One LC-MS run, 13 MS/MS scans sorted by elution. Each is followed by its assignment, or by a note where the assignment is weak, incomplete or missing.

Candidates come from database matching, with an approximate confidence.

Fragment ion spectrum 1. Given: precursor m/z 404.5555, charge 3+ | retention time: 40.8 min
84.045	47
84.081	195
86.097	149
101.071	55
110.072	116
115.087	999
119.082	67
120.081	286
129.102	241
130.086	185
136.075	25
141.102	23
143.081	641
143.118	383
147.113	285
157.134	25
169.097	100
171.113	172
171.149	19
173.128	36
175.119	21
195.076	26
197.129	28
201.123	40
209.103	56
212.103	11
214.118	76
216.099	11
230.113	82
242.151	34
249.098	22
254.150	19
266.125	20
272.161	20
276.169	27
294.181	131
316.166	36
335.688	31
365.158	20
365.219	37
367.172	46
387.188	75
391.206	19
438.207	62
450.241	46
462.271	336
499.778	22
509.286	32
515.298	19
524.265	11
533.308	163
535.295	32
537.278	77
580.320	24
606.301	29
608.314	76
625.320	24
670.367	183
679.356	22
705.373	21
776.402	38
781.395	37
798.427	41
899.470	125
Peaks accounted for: 147.113 y1+ | 294.181 y2+ | 365.219 y3+ | 462.271 y4+ | 533.308 y5+ | 670.367 y6+ | 335.688 y6++ | 798.427 y7+ | 899.470 y8+ | 450.241 y8++ | 499.778 y9++ | 535.295 y10++ | 143.081 b2+ | 214.118 b3+ | 679.356 b7+ | 129.102 y1-H2O+ | 130.086 y1-NH3+ | 276.169 y2-H2O+ | 781.395 y7-NH3+ | 391.206 y7-NH3++ | 115.087 a2+ | 141.102 AP-CO internal | 143.118 AV-CO internal | 169.097 AP internal | 171.113 AV internal | 173.128 VT-CO internal | 201.123 VT internal | 209.103 HA internal | 212.103 TQ-H2O internal | 230.113 TQ internal | 242.151 AAV internal | 254.150 AVT-H2O internal | 266.125 QH internal | 272.161 AVT internal | 316.166 PAF internal | 367.172 TQH internal | 438.207 TQHA internal | 84.045 imm. Q-NH3 | 84.081 imm. K-NH3 | 101.071 imm. Q | 110.072 imm. H | 120.081 imm. F
Candidates:
#1 AAAVTQHAPAFK, probability 99%
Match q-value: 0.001

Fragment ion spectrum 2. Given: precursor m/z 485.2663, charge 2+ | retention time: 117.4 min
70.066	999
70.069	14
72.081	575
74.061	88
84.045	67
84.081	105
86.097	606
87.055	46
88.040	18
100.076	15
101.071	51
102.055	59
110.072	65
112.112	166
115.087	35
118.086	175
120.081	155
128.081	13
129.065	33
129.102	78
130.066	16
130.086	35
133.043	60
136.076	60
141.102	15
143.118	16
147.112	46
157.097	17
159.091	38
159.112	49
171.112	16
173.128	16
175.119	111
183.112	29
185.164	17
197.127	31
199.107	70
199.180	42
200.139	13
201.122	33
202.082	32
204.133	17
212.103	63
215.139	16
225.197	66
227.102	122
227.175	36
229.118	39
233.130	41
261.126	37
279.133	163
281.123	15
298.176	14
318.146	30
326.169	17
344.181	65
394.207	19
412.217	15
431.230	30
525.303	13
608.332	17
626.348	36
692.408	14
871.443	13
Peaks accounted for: 118.086 y1+ | 344.181 y3+ | 212.103 b2+ | 412.217 b4+ | 525.303 b5+ | 626.348 b6+ | 100.076 y1-H2O+ | 229.118 y2-H2O+ | 326.169 y3-H2O+ | 281.123 b3-H2O+ | 394.207 b4-H2O+ | 87.055 a1+ | 171.112 TP-CO internal | 173.128 SL-CO internal | 183.112 SL-H2O internal | 197.127 LT-H2O internal | 199.107 TP internal | 199.180 LL-CO internal | 201.122 SL internal | 215.139 LT internal | 227.102 PE internal | 227.175 LL internal | 298.176 PSL internal | 70.066 imm. P | 72.081 imm. V | 74.061 imm. T | 84.045 imm. E-H2O | 86.097 imm. L/I | 102.055 imm. E
Candidates:
#1 NPSLLTPEV, probability 55%

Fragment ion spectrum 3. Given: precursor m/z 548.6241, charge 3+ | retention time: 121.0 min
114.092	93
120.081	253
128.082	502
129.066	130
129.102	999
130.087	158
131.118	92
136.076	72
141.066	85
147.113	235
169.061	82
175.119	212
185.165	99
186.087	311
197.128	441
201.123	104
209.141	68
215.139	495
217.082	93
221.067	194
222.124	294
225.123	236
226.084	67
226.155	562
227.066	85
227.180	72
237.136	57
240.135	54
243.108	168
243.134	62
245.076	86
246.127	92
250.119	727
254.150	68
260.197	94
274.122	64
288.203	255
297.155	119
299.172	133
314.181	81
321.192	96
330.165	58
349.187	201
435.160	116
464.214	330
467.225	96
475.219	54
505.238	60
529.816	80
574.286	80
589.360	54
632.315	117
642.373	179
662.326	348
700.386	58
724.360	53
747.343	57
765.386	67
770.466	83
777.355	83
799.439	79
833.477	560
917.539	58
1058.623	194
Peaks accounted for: 175.119 y1+ | 642.373 y5+ | 770.466 y6+ | 917.539 y7+ | 765.386 y12++ | 274.122 b2+ | 246.127 a2+ | 120.081 imm. F
Candidates:
#1 IC[Carbamidomethyl]LSDHFKPLWAR with an M+1 precursor, probability 80%

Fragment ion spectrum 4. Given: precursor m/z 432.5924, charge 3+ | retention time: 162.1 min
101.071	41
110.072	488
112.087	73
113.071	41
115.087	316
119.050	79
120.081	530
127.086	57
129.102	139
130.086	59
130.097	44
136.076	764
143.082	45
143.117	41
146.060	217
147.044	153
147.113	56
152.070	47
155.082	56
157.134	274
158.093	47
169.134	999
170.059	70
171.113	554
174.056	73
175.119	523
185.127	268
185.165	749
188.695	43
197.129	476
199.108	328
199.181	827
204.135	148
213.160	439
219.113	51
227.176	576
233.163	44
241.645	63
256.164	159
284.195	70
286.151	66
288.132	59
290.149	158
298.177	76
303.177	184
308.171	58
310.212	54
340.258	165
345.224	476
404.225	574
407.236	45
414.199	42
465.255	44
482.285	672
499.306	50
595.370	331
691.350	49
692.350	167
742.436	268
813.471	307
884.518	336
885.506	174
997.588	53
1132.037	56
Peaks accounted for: 175.119 y1+ | 345.224 y3+ | 482.285 y4+ | 241.645 y4++ | 595.370 y5+ | 742.436 y6+ | 407.236 y7++ | 884.518 y8+ | 997.588 y9+ | 499.306 y9++ | 199.108 b2+ | 298.177 b3+ | 158.093 y1-NH3+ | 465.255 y4-NH3+ | 171.113 a2+ | 256.164 LAA internal | 284.195 VLA internal | 290.149 AAF internal | 308.171 LHG internal | 310.212 PVL internal | 110.072 imm. H | 112.087 imm. R-NH3 | 120.081 imm. F
Candidates:
#1 TPVLAAFLHGIR with an M+1 precursor, probability 99%
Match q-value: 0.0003

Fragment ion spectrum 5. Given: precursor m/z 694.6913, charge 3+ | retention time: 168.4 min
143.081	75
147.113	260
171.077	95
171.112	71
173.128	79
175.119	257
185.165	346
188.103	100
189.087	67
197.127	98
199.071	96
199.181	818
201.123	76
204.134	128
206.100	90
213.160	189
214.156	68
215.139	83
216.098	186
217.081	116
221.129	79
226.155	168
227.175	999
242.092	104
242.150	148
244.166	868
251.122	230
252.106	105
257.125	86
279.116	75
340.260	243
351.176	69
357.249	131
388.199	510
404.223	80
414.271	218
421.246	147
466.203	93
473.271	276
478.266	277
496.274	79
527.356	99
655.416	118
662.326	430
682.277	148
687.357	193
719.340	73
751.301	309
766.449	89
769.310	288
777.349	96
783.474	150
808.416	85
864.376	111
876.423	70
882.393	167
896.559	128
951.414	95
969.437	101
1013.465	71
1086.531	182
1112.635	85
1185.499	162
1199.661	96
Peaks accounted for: 147.113 y1+ | 244.166 y2+ | 357.249 y3+ | 414.271 y4+ | 527.356 y5+ | 655.416 y6+ | 783.474 y7+ | 896.559 y8+ | 1112.635 y10+ | 1199.661 y11+ | 252.106 b2+ | 351.176 b3+ | 466.203 b4+ | 682.277 b6+ | 769.310 b7+ | 882.393 b8+ | 969.437 b9+ | 1185.499 b11+ | 226.155 y2-H2O+ | 766.449 y7-NH3+ | 751.301 b7-H2O+ | 864.376 b8-H2O+ | 951.414 b9-H2O+
Candidates:
#1 HNVDSESLSSELQQLGLPK with an M+1 precursor, probability 99%
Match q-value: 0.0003

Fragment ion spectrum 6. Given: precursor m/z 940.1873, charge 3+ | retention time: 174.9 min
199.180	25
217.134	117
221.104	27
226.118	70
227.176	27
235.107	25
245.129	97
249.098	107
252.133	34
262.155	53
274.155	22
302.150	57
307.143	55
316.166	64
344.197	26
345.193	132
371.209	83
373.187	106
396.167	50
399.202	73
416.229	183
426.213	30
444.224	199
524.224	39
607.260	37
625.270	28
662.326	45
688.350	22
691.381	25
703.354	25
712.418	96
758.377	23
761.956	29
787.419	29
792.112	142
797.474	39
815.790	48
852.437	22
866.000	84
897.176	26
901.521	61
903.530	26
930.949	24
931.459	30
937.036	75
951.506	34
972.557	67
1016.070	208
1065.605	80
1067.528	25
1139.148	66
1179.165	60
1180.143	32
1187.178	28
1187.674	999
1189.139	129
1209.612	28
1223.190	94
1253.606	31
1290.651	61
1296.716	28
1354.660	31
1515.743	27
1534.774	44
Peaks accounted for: 903.530 y9+ | 712.418 y14++ | 761.956 y15++ | 797.474 y16++ | 866.000 y17++ | 901.521 y18++ | 937.036 y19++ | 972.557 y20++ | 1016.070 y21++ | 1065.605 y22++ | 1139.148 y23++ | 1187.674 y24++ | 1223.190 y25++ | 1296.716 y26++ | 226.118 b3+ | 373.187 b4+ | 444.224 b5+ | 688.350 b7+ | 787.419 b8+ | 1179.165 y24-NH3++ | 426.213 b5-H2O+ | 345.193 a4+ | 416.229 a5+ | 217.134 PF-CO internal | 245.129 PF internal | 252.133 PGP internal | 302.150 GPF internal | 316.166 PFA internal | 344.197 PFV internal
Candidates:
#1 AGPFAPFVSAAAHAVPGPLRPLAPAAAHR with an M+1 precursor, probability 99%
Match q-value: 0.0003

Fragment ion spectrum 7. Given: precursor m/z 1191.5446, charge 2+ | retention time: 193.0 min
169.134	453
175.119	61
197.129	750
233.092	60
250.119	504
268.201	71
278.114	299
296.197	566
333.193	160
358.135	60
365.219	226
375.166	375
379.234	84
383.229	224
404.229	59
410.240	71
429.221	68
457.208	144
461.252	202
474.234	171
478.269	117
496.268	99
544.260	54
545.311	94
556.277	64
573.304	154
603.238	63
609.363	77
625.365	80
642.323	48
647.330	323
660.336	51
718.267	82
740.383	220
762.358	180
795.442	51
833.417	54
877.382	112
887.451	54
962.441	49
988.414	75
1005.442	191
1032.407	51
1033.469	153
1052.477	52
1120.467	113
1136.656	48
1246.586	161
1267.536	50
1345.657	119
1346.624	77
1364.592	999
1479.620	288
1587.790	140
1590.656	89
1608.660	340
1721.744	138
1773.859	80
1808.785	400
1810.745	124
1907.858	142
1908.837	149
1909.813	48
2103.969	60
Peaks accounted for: 333.193 y2+ | 404.229 y3+ | 461.252 y4+ | 647.330 y5+ | 762.358 y6+ | 877.382 y7+ | 1005.442 y8+ | 1120.467 y9+ | 1267.536 y10+ | 1364.592 y11+ | 1479.620 y12+ | 1608.660 y13+ | 1721.744 y14+ | 1808.785 y15+ | 1907.858 y16+ | 2103.969 y18+ | 1052.477 y18++ | 278.114 b2+ | 375.166 b3+ | 474.234 b4+ | 573.304 b5+ | 660.336 b6+ | 988.414 y8-NH3+ | 1590.656 y13-H2O+ | 358.135 b3-NH3+ | 457.208 b4-NH3+ | 556.277 b5-NH3+ | 642.323 b6-H2O+ | 250.119 a2+ | 545.311 a5+ | 169.134 PV-CO internal | 197.129 PV internal | 296.197 PVV internal | 383.229 PVVS internal | 603.238 PFDQD internal | 718.267 PFDQDD internal
Candidates:
#1 NYPVVSIEDPFDQDDWGAWK with an M+1 precursor, probability 99%
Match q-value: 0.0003

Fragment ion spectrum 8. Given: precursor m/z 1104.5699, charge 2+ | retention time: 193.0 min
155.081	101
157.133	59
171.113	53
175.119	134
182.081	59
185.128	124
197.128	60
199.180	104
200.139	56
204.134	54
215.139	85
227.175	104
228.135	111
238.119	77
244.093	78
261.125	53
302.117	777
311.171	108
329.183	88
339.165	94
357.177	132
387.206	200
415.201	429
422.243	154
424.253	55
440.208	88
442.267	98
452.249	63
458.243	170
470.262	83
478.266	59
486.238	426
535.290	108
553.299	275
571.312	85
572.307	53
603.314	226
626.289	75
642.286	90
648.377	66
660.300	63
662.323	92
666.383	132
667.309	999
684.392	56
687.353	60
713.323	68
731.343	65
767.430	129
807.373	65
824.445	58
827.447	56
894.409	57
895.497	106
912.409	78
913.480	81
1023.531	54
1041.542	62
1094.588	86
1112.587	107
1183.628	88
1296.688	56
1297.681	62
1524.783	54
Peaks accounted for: 182.081 y1+ | 667.309 y6+ | 912.409 y9+ | 244.093 b3+ | 357.177 b4+ | 470.262 b5+ | 571.312 b6+ | 684.392 b7+ | 1041.542 b11+ | 1112.587 b12+ | 1183.628 b13+ | 603.314 y6-CH4SO+ | 807.373 y8-H2O+ | 894.409 y9-H2O+ | 339.165 b4-H2O+ | 452.249 b5-H2O+ | 553.299 b6-H2O+ | 666.383 b7-H2O+ | 767.430 b8-H2O+ | 824.445 b9-H2O+ | 895.497 b10-H2O+ | 1023.531 b11-H2O+ | 1094.588 b12-H2O+ | 1524.783 b17-NH3+ | 329.183 a4+ | 442.267 a5+ | 228.135 GGL internal | 302.117 PGM[Oxidation] internal | 415.201 PGM[Oxidation]I internal | 486.238 PGM[Oxidation]IA internal
Candidates:
#1 EGGLLTLTGAQAALSGTPGM[Oxidation]IAY, probability 60%
#2 EGGLLTLTGAQAALSGTP[Oxidation]GMIAY, probability 40%
The doubt is over which residue is modified.

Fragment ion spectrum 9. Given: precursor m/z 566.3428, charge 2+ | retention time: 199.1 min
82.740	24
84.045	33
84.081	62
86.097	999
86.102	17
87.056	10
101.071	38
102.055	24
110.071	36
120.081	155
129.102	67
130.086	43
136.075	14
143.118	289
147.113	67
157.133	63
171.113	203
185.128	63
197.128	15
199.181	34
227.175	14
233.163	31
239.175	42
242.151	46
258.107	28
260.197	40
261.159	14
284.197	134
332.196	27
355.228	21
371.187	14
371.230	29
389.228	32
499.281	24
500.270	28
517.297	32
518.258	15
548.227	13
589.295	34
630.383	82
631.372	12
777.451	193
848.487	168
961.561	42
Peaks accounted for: 147.113 y1+ | 260.197 y2+ | 517.297 y4+ | 630.383 y5+ | 777.451 y6+ | 389.228 y6++ | 848.487 y7+ | 171.113 b2+ | 284.197 b3+ | 129.102 y1-H2O+ | 130.086 y1-NH3+ | 371.230 y3-H2O+ | 500.270 y4-NH3+ | 143.118 a2+ | 157.133 LA-CO internal | 185.128 LA internal | 199.181 LL-CO internal | 227.175 LL internal | 233.163 FL-CO internal | 242.151 LQ internal | 258.107 QQ[Deamidated] internal | 261.159 FL internal | 332.196 LAF internal | 518.258 FLQQ[Deamidated] internal | 84.045 imm. Q-NH3 | 84.081 imm. K-NH3 | 86.097 imm. L/I | 101.071 imm. Q | 120.081 imm. F
Candidates:
#1 GLLAFLQQ[Deamidated]LK, probability 70%
#2 GLLAFLQ[Deamidated]QLK, probability 30%
The doubt is over which residue is modified.

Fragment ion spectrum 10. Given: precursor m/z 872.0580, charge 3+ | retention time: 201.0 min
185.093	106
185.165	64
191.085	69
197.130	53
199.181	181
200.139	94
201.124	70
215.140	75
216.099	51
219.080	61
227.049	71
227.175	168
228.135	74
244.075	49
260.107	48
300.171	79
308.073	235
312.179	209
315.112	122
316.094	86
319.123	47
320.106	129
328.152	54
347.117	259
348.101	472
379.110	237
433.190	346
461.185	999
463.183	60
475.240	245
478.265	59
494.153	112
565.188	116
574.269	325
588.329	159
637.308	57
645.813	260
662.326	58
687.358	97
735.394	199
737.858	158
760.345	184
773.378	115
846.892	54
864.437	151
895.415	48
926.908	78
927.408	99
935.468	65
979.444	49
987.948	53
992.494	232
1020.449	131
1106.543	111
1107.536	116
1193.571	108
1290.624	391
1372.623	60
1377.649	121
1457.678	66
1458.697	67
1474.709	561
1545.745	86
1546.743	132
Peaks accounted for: 312.179 y2+ | 475.240 y3+ | 588.329 y4+ | 735.394 y5+ | 864.437 y6+ | 935.468 y7+ | 992.494 y8+ | 1106.543 y9+ | 1193.571 y10+ | 1290.624 y11+ | 645.813 y11++ | 1377.649 y12+ | 1474.709 y13+ | 737.858 y13++ | 1545.745 y14+ | 773.378 y14++ | 637.308 y11-NH3++ | 1457.678 y13-NH3+ | 347.117 b3-H2O+ | 1546.743 y14+ M+1
Candidates:
#1 C[Carbamidomethyl]GFLLWC[Carbamidomethyl]MAPSPSNGAEFLYHR with an M+1 precursor, probability 90%
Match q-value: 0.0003

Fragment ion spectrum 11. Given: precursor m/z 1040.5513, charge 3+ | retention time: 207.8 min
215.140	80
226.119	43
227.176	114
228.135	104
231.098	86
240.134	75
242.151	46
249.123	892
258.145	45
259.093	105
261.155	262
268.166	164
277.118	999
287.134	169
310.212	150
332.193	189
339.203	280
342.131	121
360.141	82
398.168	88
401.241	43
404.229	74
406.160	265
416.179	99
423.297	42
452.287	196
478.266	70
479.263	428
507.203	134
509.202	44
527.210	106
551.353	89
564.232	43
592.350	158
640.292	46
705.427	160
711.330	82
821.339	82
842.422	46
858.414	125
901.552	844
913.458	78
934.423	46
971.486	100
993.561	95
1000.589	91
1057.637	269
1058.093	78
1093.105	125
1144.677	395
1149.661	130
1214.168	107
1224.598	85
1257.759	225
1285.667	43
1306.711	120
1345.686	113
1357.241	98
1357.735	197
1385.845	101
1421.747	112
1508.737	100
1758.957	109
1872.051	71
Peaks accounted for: 261.155 y2+ | 332.193 y3+ | 479.263 y4+ | 240.134 y4++ | 592.350 y5+ | 705.427 y6+ | 901.552 y8+ | 1057.637 y10+ | 1144.677 y11+ | 1257.759 y12+ | 1385.845 y13+ | 1758.957 y16+ | 1872.051 y17+ | 1093.105 y20++ | 1149.661 y21++ | 1214.168 y22++ | 1306.711 y24++ | 1357.241 y25++ | 1421.747 y26++ | 277.118 b2+ | 406.160 b3+ | 507.203 b4+ | 564.232 b5+ | 821.339 b7+ | 934.423 b8+ | 249.123 a2+ | 227.176 LL internal | 231.098 ET internal | 258.145 EK internal | 259.093 EE internal | 287.134 TGQ internal | 310.212 PVL internal | 342.131 EET-H2O internal | 360.141 EET internal | 416.179 ETGQ internal | 423.297 PVLI internal | 1357.735 y25++ M+1
Candidates:
#1 FEETGQELAELLDEEKLSGVPVLIFANK with an M+1 precursor, probability 99%
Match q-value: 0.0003

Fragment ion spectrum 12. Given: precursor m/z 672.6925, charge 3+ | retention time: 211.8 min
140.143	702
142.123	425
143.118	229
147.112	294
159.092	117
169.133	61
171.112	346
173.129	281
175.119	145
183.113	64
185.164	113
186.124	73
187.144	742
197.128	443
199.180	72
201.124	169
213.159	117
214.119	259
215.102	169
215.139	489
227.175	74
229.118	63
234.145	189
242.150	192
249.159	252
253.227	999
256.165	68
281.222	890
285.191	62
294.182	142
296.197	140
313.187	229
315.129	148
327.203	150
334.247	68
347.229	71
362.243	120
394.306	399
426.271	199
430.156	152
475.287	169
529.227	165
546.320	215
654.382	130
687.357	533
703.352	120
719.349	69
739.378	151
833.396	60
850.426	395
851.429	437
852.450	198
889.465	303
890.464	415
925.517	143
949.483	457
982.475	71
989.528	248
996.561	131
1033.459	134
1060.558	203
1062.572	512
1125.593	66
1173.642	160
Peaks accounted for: 147.112 y1+ | 294.182 y2+ | 183.113 y3++ | 739.378 y6+ | 852.450 y7+ | 989.528 y8+ | 1060.558 y9+ | 1173.642 y10+ | 851.429 y15++ | 215.139 b2+ | 996.561 y9-CH4SO+ | 197.128 b2-H2O+ | 296.197 b3-H2O+ | 187.144 a2+ | 315.129 DAQ internal | 430.156 DAQD internal
Candidates:
#1 ITVDAQDVLAHLVQM[Oxidation]AFK with an M+1 precursor, probability 99%
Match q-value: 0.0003

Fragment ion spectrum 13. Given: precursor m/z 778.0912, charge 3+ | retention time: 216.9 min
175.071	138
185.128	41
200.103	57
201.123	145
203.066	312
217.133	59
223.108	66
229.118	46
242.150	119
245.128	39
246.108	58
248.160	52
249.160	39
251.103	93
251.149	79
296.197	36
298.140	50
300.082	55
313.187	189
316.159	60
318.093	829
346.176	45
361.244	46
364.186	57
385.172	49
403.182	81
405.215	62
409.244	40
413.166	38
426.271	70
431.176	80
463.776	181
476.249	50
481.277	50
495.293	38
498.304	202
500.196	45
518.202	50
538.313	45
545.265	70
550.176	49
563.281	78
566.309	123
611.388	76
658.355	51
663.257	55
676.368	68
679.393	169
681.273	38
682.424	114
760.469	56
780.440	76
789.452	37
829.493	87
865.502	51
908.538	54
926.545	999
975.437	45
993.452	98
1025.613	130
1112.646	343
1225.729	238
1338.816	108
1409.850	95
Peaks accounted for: 248.160 y2+ | 361.244 y3+ | 498.304 y4+ | 611.388 y5+ | 682.424 y6+ | 829.493 y7+ | 926.545 y8+ | 463.776 y8++ | 1025.613 y9+ | 1112.646 y10+ | 1225.729 y11+ | 1338.816 y12+ | 1409.850 y13+ | 203.066 b2+ | 318.093 b3+ | 431.176 b4+ | 681.273 b6+ | 993.452 b9+ | 481.277 y4-NH3+ | 908.538 y8-H2O+ | 300.082 b3-H2O+ | 413.166 b4-H2O+ | 500.196 b5-H2O+ | 663.257 b6-H2O+ | 975.437 b9-H2O+ | 175.071 a2+ | 403.182 a4+ | 185.128 AL internal | 200.103 QA internal | 201.123 LS internal | 217.133 PF-CO internal | 223.108 SY-CO internal | 229.118 DL internal | 242.150 LQ internal | 245.128 PF internal | 251.103 SY internal | 251.149 LH internal | 313.187 LQA internal | 346.176 LSY-H2O internal | 364.186 LSY internal | 405.215 YLQ internal | 426.271 LQAL internal | 476.249 YLQA internal | 566.309 PFALH internal | 679.393 PFALHL internal
Candidates:
#1 SDDLSYLQALLSVPFALHLTK with an M+1 precursor, probability 99%
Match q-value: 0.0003

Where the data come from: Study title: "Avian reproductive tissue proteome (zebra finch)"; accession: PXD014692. Origin (species): Taeniopygia guttata. Recorded for this sample: run type: fraction series; extract: RIPA buffer protein extract, SDS-PAGE in-gel tryptic digest. Digestion protease: trypsin. Which instrument and fragmentation? Q Exactive and HCD.